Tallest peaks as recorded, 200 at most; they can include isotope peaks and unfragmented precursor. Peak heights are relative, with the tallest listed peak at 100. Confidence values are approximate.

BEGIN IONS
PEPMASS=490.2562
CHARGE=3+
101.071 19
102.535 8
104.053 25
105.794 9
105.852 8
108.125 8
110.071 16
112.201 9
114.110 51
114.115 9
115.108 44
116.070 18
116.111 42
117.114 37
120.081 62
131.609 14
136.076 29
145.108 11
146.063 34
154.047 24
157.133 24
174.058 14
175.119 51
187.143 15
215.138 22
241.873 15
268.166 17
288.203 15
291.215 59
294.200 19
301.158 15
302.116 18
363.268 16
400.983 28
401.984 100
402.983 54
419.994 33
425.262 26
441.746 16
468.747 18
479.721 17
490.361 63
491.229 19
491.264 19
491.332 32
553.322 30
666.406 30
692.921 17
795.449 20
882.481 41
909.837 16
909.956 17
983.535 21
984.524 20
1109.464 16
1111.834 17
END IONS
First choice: (+42.01)-MQAITSELQHLR
Confidence: confident, 99%
Modifications: acetylation on the N-terminus | Elemental formula: C62H105N19O20S | Theoretical neutral mass: 1467.7504 Da | Matched intensity: 39% | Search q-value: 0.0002 | Organism: Mus musculus | Order taken from the database: A3-I4
Peak labels: reporter ion = 114.110 | y1 = 175.119 | reporter ion = 115.108 | reporter ion = 116.111 | y7 = 882.481 | reporter ion = 117.114 | a1 = 146.063 | y4 = 553.322 | y5 = 666.406 | y3 = 425.262 | Imm-M = 104.053 | y8 = 983.535 | y6 = 795.449 | Imm-Q = 101.071 | b2 = 302.116 | y7²⁺ = 441.746 | Imm-H = 110.071 | y2 = 288.203 | b1 = 174.058 | reporter ion = 114.115

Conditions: Sample origin: Mus musculus. Sample details: material: sperm; itraq mix: Cmtm4 knockout and wild type. Enzymatic digestion was performed using trypsin. The peptides were measured on Q Exactive.